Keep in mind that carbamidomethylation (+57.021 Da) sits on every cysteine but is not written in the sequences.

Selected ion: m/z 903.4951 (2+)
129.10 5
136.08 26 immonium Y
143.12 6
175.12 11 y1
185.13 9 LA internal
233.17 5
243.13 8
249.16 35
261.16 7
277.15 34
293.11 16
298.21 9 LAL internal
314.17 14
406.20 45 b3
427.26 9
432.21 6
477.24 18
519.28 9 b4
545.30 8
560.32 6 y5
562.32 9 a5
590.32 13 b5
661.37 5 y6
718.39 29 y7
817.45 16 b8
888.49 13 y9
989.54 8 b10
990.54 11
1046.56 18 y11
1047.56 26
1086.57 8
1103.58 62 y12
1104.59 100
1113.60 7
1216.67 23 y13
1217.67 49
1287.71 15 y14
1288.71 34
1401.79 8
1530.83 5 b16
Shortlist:
1. VYE[+14.0157]LALGGTAVGTGLNTR: 30%

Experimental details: Sample details: material: dried whole insect powder. The digest was prepared with trypsin. Acquired on Q Exactive HF.